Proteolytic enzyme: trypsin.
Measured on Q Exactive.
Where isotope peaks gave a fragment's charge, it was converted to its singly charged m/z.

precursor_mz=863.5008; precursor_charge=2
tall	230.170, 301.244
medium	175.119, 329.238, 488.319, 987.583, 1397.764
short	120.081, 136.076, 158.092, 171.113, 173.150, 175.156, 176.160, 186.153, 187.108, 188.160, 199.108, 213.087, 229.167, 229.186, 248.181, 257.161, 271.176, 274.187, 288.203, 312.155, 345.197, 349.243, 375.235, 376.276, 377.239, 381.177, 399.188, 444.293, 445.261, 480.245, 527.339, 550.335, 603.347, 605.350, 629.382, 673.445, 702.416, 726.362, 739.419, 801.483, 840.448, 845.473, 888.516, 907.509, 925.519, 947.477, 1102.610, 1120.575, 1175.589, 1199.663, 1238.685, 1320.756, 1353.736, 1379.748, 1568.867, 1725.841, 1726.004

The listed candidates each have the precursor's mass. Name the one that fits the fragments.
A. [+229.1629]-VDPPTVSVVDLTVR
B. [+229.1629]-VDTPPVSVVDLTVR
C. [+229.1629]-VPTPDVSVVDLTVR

The answer is C, [+229.1629]-VPTPDVSVVDLTVR. Tally of matched b and y ions: 14 for A, 14 for B and 17 for C.

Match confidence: 99%
Identified fragments: y1-17 158.09 | internal-PT-28 171.11 | y1 175.12 | internal-VS 187.11 | internal-PT 199.11 | internal-PD 213.09 | whole tag 230.17 | y2-17 257.16 | y2 274.19 | a1 301.24 | internal-PDV 312.16 | b1 329.24 | y3 375.24 | internal-PDVS 399.19 | y4 488.32 | b3 527.34 | y5 603.35 | y6 702.42 | b5 739.42 | y7 801.48 | y8 888.52 | b7-18 907.51 | b7 925.52 | y9 987.58 | y10 1102.61 | y11 1199.66 | b10 1238.69 | y13-18 1379.75 | y13 1397.76 | parent 1726.00